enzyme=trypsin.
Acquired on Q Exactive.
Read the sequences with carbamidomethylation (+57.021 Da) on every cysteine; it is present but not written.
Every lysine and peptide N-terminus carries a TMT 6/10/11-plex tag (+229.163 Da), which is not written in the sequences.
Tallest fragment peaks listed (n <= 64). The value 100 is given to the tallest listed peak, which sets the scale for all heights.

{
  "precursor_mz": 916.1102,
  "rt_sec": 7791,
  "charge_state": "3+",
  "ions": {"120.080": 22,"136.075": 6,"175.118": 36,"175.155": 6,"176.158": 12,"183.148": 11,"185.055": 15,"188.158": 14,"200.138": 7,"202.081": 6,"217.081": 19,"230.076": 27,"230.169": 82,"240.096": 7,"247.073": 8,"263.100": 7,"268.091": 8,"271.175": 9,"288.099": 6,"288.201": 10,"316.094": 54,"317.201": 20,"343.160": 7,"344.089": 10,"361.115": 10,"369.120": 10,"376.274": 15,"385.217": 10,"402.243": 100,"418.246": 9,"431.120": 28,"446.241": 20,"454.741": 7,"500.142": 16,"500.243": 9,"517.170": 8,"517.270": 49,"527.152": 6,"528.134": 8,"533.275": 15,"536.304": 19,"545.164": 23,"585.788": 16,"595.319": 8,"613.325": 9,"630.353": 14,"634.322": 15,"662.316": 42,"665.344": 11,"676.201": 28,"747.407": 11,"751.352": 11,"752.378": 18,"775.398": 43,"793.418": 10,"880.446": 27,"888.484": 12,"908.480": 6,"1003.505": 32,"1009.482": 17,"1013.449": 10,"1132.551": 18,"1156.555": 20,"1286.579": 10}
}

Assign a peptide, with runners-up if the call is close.
SESELIDELSEDFDRSECK, probability 99%

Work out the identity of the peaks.
y1 +K (376.27) | y2 +C (536.30) | y3 +E (665.34) | y4 +S (752.38) | y5 +R (908.48) | y5^2 (454.74) | y7^2 +FD (585.79) | b1 +S (317.20) | b2 +E (446.24) | b3 +S (533.28) | b4 +E (662.32) | b5 +L (775.40) | b6 +I (888.48) | b7 +D (1003.51) | b8 +E (1132.55) | a2 (418.25) | a4 (634.32) | a5 (747.41) | Imm-F (120.08) | whole tag (230.17)

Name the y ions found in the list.
y1, y2, y3, y4, y5 and y7.

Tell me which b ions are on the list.
b1, b2, b3, b4, b5, b6, b7 and b8.

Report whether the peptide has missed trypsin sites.
1 missed: after R15.